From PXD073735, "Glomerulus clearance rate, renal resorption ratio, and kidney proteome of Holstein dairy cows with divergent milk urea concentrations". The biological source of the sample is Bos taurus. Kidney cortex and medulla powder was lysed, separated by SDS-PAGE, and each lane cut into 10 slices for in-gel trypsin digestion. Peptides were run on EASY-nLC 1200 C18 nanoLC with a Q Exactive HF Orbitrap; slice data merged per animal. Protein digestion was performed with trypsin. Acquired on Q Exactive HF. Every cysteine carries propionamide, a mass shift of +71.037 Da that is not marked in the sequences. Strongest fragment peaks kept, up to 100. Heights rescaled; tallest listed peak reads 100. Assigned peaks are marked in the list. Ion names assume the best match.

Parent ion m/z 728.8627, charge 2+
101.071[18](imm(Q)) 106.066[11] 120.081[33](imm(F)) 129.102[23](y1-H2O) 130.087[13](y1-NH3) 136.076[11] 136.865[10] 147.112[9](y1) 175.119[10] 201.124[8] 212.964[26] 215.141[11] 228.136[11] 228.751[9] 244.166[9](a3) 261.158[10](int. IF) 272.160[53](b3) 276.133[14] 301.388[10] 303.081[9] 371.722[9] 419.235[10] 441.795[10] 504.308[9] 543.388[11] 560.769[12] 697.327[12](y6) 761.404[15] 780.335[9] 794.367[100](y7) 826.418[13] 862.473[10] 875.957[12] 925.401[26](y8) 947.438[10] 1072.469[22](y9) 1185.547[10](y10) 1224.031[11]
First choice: TGIIFMPGTTQM[Dioxidation]K
Confidence in the match: leaning, 80%
Observed mass: 1455.711 Da